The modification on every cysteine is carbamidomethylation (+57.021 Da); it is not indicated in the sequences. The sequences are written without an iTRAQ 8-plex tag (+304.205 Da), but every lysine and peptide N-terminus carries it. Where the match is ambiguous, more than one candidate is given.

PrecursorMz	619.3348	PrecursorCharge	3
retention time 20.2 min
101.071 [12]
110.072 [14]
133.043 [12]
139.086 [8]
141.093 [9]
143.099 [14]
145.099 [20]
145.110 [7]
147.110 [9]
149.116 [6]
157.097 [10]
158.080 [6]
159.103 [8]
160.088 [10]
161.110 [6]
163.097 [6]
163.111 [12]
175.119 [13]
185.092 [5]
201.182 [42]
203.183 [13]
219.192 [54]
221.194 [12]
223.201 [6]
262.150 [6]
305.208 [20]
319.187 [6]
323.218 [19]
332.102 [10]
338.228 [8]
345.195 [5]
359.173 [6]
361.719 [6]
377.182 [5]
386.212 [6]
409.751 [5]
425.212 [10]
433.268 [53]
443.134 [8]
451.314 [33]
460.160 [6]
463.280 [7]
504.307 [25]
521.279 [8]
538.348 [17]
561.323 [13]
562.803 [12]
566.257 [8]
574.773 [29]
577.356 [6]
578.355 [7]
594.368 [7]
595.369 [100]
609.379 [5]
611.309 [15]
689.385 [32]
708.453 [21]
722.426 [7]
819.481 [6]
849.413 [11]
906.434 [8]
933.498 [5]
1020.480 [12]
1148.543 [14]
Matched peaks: {"451.31": "y1", "538.35": "y2", "595.37": "y3", "708.45": "y4", "433.27": "b1", "504.31": "b2", "561.32": "b3", "689.39": "b4", "849.41": "b5", "906.43": "b6", "1020.48": "b7", "1148.54": "b8", "577.36": "y3-H2O", "819.48": "y5-NH3", "409.75": "y5-H2O²⁺", "332.10": "int. CGN", "460.16": "int. QCGN", "101.07": "Q immonium", "133.04": "C(cam) immonium"}
First choice: QAGQCGNQIGSK, probability 99%
Elemental formula: C62[13C]14H130N24[15N]2O25S
Monoisotopic mass: 1854.9832 Da
Intensity explained: 44%
Cleavages seen: 11 of 11
Protein: Tubulin beta chain (tub, A0A3S5HJG4)
Measured neutral mass: 1854.983 Da
Termini: one end was not made by the enzyme
Order taken from the database: none

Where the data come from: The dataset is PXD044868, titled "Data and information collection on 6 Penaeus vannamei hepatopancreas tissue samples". Biological source: Penaeus vannamei. Experimental condition: material: hepatopancreas; treatment: white spot syndrome virus infection; time: 12 h post infection. Enzyme used for proteolysis: trypsin. The instrument was Q Exactive HF.